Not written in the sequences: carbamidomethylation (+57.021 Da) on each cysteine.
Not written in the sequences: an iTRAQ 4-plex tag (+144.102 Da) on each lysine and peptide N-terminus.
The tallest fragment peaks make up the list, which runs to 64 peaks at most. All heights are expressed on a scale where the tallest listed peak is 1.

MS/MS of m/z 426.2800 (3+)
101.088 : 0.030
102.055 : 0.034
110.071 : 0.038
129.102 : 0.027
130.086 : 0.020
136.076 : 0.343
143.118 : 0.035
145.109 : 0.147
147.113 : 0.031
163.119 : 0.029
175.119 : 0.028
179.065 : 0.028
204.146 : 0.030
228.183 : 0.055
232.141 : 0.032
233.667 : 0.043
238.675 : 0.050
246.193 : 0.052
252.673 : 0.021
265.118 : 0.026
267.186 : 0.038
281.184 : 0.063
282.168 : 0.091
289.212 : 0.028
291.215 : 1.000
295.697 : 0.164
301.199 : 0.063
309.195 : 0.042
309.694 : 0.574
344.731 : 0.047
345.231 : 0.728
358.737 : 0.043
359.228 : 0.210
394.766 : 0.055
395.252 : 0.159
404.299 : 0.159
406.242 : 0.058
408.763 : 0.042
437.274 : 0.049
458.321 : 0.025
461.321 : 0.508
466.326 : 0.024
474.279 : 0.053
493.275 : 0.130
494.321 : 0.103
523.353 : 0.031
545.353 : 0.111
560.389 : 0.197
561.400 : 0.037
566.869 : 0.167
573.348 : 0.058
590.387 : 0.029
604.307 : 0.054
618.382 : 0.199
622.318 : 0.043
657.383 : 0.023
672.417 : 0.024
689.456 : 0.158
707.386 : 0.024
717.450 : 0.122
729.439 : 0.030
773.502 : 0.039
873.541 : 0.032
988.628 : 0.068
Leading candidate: SKGGVVGIK
ID confidence: 99%
PTMs: only the fixed ones; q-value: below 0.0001; Residues whose order the peaks leave open: none
Ions assigned: [(145.109, "cleaved tag"), (204.146, "a1+"), (232.141, "b1+"), (252.673, "b2++"), (281.184, "b3++"), (291.215, "y1+"), (309.694, "b4++"), (359.228, "b5++"), (404.299, "y2+"), (408.763, "b6++"), (437.274, "b7++"), (461.321, "y3+"), (523.353, "y8++"), (560.389, "y4+"), (590.387, "a4+"), (618.382, "b4+"), (689.456, "a5+"), (717.450, "b5+"), (773.502, "y7+"), (873.541, "b7+")]

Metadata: The sample originates from Mus musculus. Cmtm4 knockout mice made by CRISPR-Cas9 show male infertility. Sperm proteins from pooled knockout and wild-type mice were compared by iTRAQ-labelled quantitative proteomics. Sample details: material: sperm; itraq mix: Cmtm4 knockout and wild type. Protease used: trypsin. Instrument of acquisition: Q Exactive.